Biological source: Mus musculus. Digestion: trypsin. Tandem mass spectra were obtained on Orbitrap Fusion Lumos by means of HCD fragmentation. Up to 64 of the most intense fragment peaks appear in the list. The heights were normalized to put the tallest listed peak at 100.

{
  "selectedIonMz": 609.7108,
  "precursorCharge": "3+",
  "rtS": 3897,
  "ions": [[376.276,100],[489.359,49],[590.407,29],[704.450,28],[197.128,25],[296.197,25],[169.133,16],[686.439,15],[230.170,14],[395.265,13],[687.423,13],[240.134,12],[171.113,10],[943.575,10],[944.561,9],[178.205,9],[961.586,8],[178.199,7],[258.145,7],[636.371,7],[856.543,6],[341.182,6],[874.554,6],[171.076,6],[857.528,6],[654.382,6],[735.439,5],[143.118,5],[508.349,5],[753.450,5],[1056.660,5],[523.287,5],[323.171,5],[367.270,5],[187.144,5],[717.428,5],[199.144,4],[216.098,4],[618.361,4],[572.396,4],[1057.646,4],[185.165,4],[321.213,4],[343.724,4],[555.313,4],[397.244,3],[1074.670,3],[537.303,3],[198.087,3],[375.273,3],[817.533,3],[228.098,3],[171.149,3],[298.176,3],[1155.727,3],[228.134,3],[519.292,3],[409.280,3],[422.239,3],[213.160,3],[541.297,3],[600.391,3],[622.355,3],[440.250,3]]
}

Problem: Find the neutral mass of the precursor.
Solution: 1826.111 Da, the result of (m/z minus 1.00728) times 3.

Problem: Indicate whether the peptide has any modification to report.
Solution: Yes. Mods: a TMT 6/10/11-plex tag on K16.

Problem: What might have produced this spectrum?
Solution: IGSTPVVVLSGLNTIK(+229.16)
How sure: 0.99

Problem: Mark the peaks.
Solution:
ion	m/z
a2	143.12
int(PV-CO)	169.13
b2	171.11
int(VV-CO)	171.15
int(VL-CO)	185.17
int(PV)	197.13
int(NT-H2O)	198.09
int(VV)	199.14
int(VL)	213.16
int(NT)	216.10
int(LN)	228.13
tag ion	230.17
b3-H2O	240.13
b3	258.15
int(PVV)	296.20
int(TPV)	298.18
b4-H2O	341.18
y4-H2O²⁺	343.72
y1	376.28
int(PVVV)	395.27
int(TPVV)	397.24
y2	489.36
int(PVVVL)	508.35
b6-H2O	537.30
b6	555.31
y3-H2O	572.40
y3	590.41
b7-H2O	636.37
b7	654.38
y11²⁺	686.44
y4-NH3	687.42
y4	704.45
b8-H2O	735.44
b8	753.45
y5	817.53
y6-H2O	856.54
y6	874.55
y7-H2O	943.58
y7-NH3	944.56
y7	961.59
y8-H2O	1056.66
y8-NH3	1057.65
y8	1074.67
y9-H2O	1155.73